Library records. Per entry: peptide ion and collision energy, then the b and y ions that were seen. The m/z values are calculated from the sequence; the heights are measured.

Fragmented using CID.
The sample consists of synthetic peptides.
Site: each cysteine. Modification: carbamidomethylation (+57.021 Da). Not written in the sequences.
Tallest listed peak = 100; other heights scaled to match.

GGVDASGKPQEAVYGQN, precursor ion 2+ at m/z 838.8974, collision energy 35
x:261.119, h:1, assignment:y2
x:318.141, h:7, assignment:y3
x:329.146, h:3, assignment:b4
x:400.183, h:4, assignment:b5
x:481.204, h:48, assignment:y4
x:487.215, h:7, assignment:b6
x:544.236, h:3, assignment:b7
x:549.265, h:3, assignment:b12(2+)
x:580.273, h:9, assignment:y5
x:598.799, h:14, assignment:b13(2+)
x:639.310, h:1, assignment:y12(2+)
x:651.310, h:8, assignment:y6
x:672.331, h:31, assignment:b8
x:674.828, h:11, assignment:y13(2+)
x:680.331, h:11, assignment:b14(2+)
x:732.342, h:5, assignment:y14(2+)
x:769.384, h:1, assignment:b9
x:772.871, h:52, assignment:b16(2+)
x:780.352, h:7, assignment:y7
x:781.876, h:8, assignment:y15(2+)
x:810.387, h:1, assignment:y16(2+)
x:897.442, h:6, assignment:b10
x:1005.464, h:34, assignment:y9
x:1026.485, h:13, assignment:b11
x:1097.522, h:21, assignment:b12
x:1133.559, h:1, assignment:y10
x:1190.580, h:10, assignment:y11
x:1196.591, h:100, assignment:b13
x:1277.612, h:5, assignment:y12
x:1359.654, h:35, assignment:b14
x:1416.675, h:9, assignment:b15

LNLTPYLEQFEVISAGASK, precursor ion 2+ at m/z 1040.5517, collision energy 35
x:341.218, h:3, assignment:b3
x:362.203, h:5, assignment:y4
x:433.241, h:4, assignment:y5
x:442.266, h:20, assignment:b4
x:504.772, h:2, assignment:y10(2+)
x:520.273, h:18, assignment:y6
x:539.319, h:2, assignment:b5
x:633.357, h:11, assignment:y7
x:689.864, h:2, assignment:y13(2+)
x:702.382, h:3, assignment:b6
x:732.425, h:6, assignment:y8
x:771.396, h:2, assignment:y14(2+)
x:815.466, h:5, assignment:b7
x:819.922, h:57, assignment:y15(2+)
x:861.468, h:12, assignment:y9
x:870.446, h:24, assignment:y16(2+)
x:926.988, h:7, assignment:y17(2+)
x:944.509, h:6, assignment:b8
x:984.010, h:5, assignment:y18(2+)
x:1008.536, h:51, assignment:y10
x:1072.567, h:9, assignment:b9
x:1136.595, h:12, assignment:y11
x:1219.636, h:10, assignment:b10
x:1265.637, h:24, assignment:y12
x:1348.678, h:5, assignment:b11
x:1378.721, h:15, assignment:y13
x:1447.747, h:7, assignment:b12
x:1541.785, h:4, assignment:y14
x:1560.831, h:6, assignment:b13
x:1638.837, h:100, assignment:y15
x:1647.863, h:1, assignment:b14
x:1718.900, h:3, assignment:b15
x:1739.885, h:8, assignment:y16
x:1846.958, h:2, assignment:b17

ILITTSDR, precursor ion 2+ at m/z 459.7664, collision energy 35
x:175.119, h:5, assignment:y1
x:227.175, h:53, assignment:b2
x:290.146, h:34, assignment:y2
x:340.259, h:18, assignment:b3
x:346.682, h:13, assignment:y6(2+)
x:377.178, h:11, assignment:y3
x:403.224, h:40, assignment:y7(2+)
x:441.307, h:100, assignment:b4
x:478.226, h:16, assignment:y4
x:542.355, h:6, assignment:b5
x:579.273, h:46, assignment:y5
x:629.387, h:70, assignment:b6
x:692.357, h:98, assignment:y6
x:744.414, h:3, assignment:b7
x:805.441, h:6, assignment:y7

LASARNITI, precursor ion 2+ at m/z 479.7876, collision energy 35
x:185.128, h:20, assignment:b2
x:233.150, h:47, assignment:y2
x:272.160, h:3, assignment:b3
x:343.198, h:1, assignment:b4
x:346.234, h:1, assignment:y3
x:363.716, h:7, assignment:b7(2+)
x:387.727, h:14, assignment:y7(2+)
x:414.240, h:100, assignment:b8(2+)
x:423.246, h:3, assignment:y8(2+)
x:460.277, h:2, assignment:y4
x:499.299, h:6, assignment:b5
x:613.342, h:6, assignment:b6
x:616.378, h:7, assignment:y5
x:687.415, h:6, assignment:y6
x:726.426, h:78, assignment:b7
x:774.447, h:66, assignment:y7
x:827.473, h:38, assignment:b8
x:845.484, h:6, assignment:y8

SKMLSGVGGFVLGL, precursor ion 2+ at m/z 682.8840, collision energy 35
x:302.207, h:21, assignment:y3
x:347.175, h:2, assignment:b3
x:401.276, h:9, assignment:y4
x:460.259, h:15, assignment:b4
x:482.750, h:5, assignment:b10(2+)
x:532.284, h:24, assignment:b11(2+)
x:547.291, h:23, assignment:b5
x:548.344, h:10, assignment:y5
x:588.826, h:72, assignment:b12(2+)
x:604.312, h:15, assignment:b6
x:605.366, h:9, assignment:y6
x:617.337, h:23, assignment:b13(2+)
x:639.368, h:18, assignment:y13(2+)
x:662.387, h:58, assignment:y7
x:703.381, h:100, assignment:b7
x:760.402, h:15, assignment:b8
x:761.456, h:12, assignment:y8
x:817.424, h:9, assignment:b9
x:818.477, h:34, assignment:y9
x:905.509, h:27, assignment:y10
x:964.492, h:26, assignment:b10
x:1018.593, h:5, assignment:y11
x:1063.560, h:86, assignment:b11
x:1176.645, h:21, assignment:b12
x:1233.666, h:2, assignment:b13

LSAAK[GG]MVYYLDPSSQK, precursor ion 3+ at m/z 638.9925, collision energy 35
x:201.123, h:3, assignment:b2
x:272.160, h:2, assignment:b3
x:273.648, h:8, assignment:y5(2+)
x:275.171, h:2, assignment:y2
x:331.161, h:2, assignment:y6(2+)
x:343.198, h:5, assignment:b4
x:362.203, h:5, assignment:y3
x:387.703, h:6, assignment:y7(2+)
x:408.226, h:9, assignment:b7(2+)
x:449.235, h:4, assignment:y4
x:469.235, h:27, assignment:y8(2+)
x:489.758, h:14, assignment:b8(2+)
x:546.288, h:91, assignment:y5
x:550.767, h:36, assignment:y9(2+)
x:571.289, h:30, assignment:b9(2+)
x:585.336, h:23, assignment:b5
x:600.301, h:9, assignment:y10(2+)
x:627.831, h:30, assignment:b10(2+)
x:661.315, h:100, assignment:y6
x:665.821, h:6, assignment:y11(2+)
x:685.345, h:33, assignment:b11(2+)
x:716.376, h:12, assignment:b6
x:733.871, h:2, assignment:b12(2+)
x:774.399, h:56, assignment:y7
x:777.387, h:4, assignment:b13(2+)
x:786.890, h:8, assignment:y12(2+)
x:815.444, h:30, assignment:b7
x:820.903, h:2, assignment:b14(2+)
x:822.409, h:16, assignment:y13(2+)
x:857.927, h:61, assignment:y14(2+)
x:884.932, h:6, assignment:b15(2+)
x:901.443, h:11, assignment:y15(2+)
x:937.463, h:28, assignment:y8
x:978.508, h:21, assignment:b8
x:1100.526, h:19, assignment:y9
x:1141.571, h:6, assignment:b9
x:1254.655, h:1, assignment:b10
x:1369.682, h:2, assignment:b11

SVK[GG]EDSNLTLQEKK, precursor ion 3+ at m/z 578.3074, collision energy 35
x:187.108, h:4, assignment:b2
x:275.208, h:4, assignment:y2
x:373.724, h:4, assignment:y6(2+)
x:429.246, h:9, assignment:b3
x:430.266, h:6, assignment:y7(2+)
x:437.699, h:2, assignment:b7(2+)
x:487.287, h:4, assignment:y8(2+)
x:494.241, h:2, assignment:b8(2+)
x:530.803, h:9, assignment:y9(2+)
x:532.309, h:5, assignment:y4
x:544.765, h:3, assignment:b9(2+)
x:558.288, h:21, assignment:b4
x:588.317, h:4, assignment:y10(2+)
x:601.307, h:2, assignment:b10(2+)
x:645.393, h:6, assignment:y5
x:652.838, h:17, assignment:y11(2+)
x:665.336, h:2, assignment:b11(2+)
x:673.315, h:3, assignment:b5
x:729.857, h:7, assignment:b12(2+)
x:746.441, h:7, assignment:y6
x:760.347, h:3, assignment:b6
x:773.907, h:100, assignment:y12(2+)
x:859.525, h:2, assignment:y7
x:874.390, h:2, assignment:b7

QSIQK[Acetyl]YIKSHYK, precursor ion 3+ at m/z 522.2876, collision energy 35
x:469.758, h:2, assignment:y7(2+)
x:516.298, h:100, assignment:b8(2+)
x:554.811, h:6, assignment:y8(2+)
x:618.840, h:6, assignment:y9(2+)
x:675.382, h:1, assignment:y10(2+)
x:709.875, h:2, assignment:b11(2+)

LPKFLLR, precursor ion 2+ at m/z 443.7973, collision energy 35
x:175.119, h:3, assignment:y1
x:211.144, h:5, assignment:b2
x:288.203, h:2, assignment:y2
x:339.239, h:63, assignment:b3
x:387.255, h:100, assignment:y6(2+)
x:401.287, h:10, assignment:y3
x:486.307, h:3, assignment:b4
x:548.355, h:35, assignment:y4
x:599.392, h:1, assignment:b5
x:676.450, h:23, assignment:y5
x:712.476, h:2, assignment:b6
x:773.503, h:7, assignment:y6

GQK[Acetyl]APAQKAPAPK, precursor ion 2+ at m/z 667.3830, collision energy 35
x:244.166, h:11, assignment:y2
x:315.203, h:2, assignment:y3
x:356.193, h:27, assignment:b3
x:412.255, h:14, assignment:y4
x:427.230, h:17, assignment:b4
x:454.272, h:4, assignment:y9(2+)
x:483.293, h:9, assignment:y5
x:489.790, h:2, assignment:y10(2+)
x:524.283, h:1, assignment:b5
x:545.804, h:1, assignment:b11(2+)
x:574.843, h:26, assignment:y11(2+)
x:594.330, h:1, assignment:b12(2+)
x:595.320, h:2, assignment:b6
x:611.388, h:6, assignment:y6
x:638.872, h:1, assignment:y12(2+)
x:723.378, h:4, assignment:b7
x:739.446, h:3, assignment:y7
x:810.483, h:2, assignment:y8
x:851.473, h:2, assignment:b8
x:907.536, h:100, assignment:y9
x:922.510, h:17, assignment:b9
x:978.573, h:33, assignment:y10
x:1019.563, h:1, assignment:b10
x:1090.600, h:22, assignment:b11
x:1148.679, h:7, assignment:y11

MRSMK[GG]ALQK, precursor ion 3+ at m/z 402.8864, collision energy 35
x:138.089, h:1, assignment:y2(2+)
x:147.113, h:10, assignment:y1
x:194.631, h:1, assignment:y3(2+)
x:230.150, h:3, assignment:y4(2+)
x:253.614, h:3, assignment:b4(2+)
x:275.171, h:7, assignment:y2
x:288.149, h:4, assignment:b2
x:351.219, h:21, assignment:y5(2+)
x:375.181, h:100, assignment:b3
x:388.255, h:36, assignment:y3
x:410.202, h:6, assignment:b6(2+)
x:416.739, h:3, assignment:y6(2+)
x:459.293, h:36, assignment:y4
x:460.255, h:19, assignment:y7(2+)
x:466.744, h:34, assignment:b7(2+)
x:506.221, h:33, assignment:b4
x:530.773, h:23, assignment:b8(2+)
x:538.306, h:20, assignment:y8(2+)
x:701.430, h:4, assignment:y5
x:748.359, h:2, assignment:b5
x:819.396, h:2, assignment:b6

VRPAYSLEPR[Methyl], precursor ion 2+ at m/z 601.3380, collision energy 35
x:189.135, h:4, assignment:y1
x:256.177, h:6, assignment:b2
x:286.187, h:56, assignment:y2
x:473.753, h:3, assignment:y8(2+)
x:528.314, h:1, assignment:y4
x:615.346, h:1, assignment:y5
x:778.409, h:2, assignment:y6
x:787.446, h:3, assignment:b7
x:916.489, h:100, assignment:b8
x:946.499, h:32, assignment:y8
x:1013.541, h:2, assignment:b9

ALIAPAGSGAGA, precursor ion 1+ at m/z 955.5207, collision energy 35
x:419.188, h:2, assignment:y6
x:537.340, h:5, assignment:b6
x:587.278, h:100, assignment:y8
x:594.361, h:4, assignment:b7
x:658.315, h:38, assignment:y9
x:681.393, h:10, assignment:b8
x:738.414, h:7, assignment:b9
x:771.400, h:6, assignment:y10
x:809.452, h:42, assignment:b10
x:866.473, h:18, assignment:b11
x:884.484, h:1, assignment:y11

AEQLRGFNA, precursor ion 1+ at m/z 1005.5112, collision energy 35
x:329.146, h:13, assignment:b3
x:408.188, h:2, assignment:y4
x:442.230, h:4, assignment:b4
x:564.289, h:6, assignment:y5
x:598.331, h:44, assignment:b5
x:655.352, h:6, assignment:b6
x:677.373, h:9, assignment:y6
x:802.421, h:3, assignment:b7
x:805.432, h:90, assignment:y7
x:916.464, h:58, assignment:b8
x:934.474, h:100, assignment:y8